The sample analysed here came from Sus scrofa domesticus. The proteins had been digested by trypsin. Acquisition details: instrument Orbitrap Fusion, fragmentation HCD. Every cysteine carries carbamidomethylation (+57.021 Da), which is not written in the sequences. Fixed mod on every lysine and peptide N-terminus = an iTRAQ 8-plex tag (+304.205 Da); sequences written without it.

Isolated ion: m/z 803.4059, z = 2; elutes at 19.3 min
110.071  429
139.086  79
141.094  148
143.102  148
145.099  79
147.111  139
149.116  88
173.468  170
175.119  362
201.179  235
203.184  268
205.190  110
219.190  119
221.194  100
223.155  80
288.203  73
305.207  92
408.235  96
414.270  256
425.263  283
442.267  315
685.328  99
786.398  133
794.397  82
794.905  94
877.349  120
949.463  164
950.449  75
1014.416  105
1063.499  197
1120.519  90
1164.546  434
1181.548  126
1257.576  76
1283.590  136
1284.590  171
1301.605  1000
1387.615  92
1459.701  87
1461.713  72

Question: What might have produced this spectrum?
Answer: HTNYTMEHIR
Confidence in the match: secure, 99%

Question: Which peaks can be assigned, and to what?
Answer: y1 (175.119), y2 (288.203), y3 (425.263), y6 (786.398), y7 (949.463), y8 (1063.499), y9 (1164.546), b1 (442.267), b7 (1181.548), y3-NH3 (408.235), b8-NH3 (1301.605), a1 (414.270), p-H2O(2+) (794.397), p-NH3(2+) (794.905), imm(H) (110.071)

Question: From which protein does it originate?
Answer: Actinin, alpha 4 (ACTN4, A0A0B8S0C5), residues 724 to 733.

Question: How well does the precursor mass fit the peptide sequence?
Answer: The computed m/z is 803.4091; the error is therefore -4.0 ppm.

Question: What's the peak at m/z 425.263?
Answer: Peak m/z 425.263 -> y3: the last 3 residues (HIR), charge 1+.